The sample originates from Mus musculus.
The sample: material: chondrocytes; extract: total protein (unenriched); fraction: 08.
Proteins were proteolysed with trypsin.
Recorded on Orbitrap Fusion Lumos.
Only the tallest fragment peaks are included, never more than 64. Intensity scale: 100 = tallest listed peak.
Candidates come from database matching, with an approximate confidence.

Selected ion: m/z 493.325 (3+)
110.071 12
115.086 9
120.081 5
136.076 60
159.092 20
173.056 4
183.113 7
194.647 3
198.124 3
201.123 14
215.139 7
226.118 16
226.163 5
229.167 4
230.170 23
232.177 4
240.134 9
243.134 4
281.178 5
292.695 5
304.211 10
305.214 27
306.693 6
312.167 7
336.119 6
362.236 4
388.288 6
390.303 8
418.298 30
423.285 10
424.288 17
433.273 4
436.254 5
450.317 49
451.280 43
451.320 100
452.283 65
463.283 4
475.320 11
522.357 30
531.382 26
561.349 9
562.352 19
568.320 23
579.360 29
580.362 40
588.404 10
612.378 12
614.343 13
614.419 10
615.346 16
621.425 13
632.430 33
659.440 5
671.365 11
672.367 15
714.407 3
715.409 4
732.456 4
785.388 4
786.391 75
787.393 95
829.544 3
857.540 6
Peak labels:
- y1 +K(tmtpro), 451.320
- y1^2, 226.163
- y2 +A, 522.357
- y3 +V, 621.425
- b1 +(tmtpro)-L, 418.298
- b2 +I, 531.382
- b3 +T, 632.430
- b5 +PQ, 857.540
- y4-NH3, 732.456
- b3-H2O, 614.419
- a1, 390.303
- a5, 829.544
- tag ion, 305.214
Best hit: (tmtpro)-LITPQVAK(tmtpro), probability 0.98
Modifications: a TMTpro tag on the N-terminus and a TMTpro tag on K8; Chemical formula: C56[13C]14H122N12[15N]4O17; Theoretical neutral mass: 1476.9525 Da; Cleavages seen: 6 of 7; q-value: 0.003; Source protein: Protein PAT1 homolog 1 (Patl1, Q3TC46); Protein's organism: Mus musculus; Observed mass: 1476.953 Da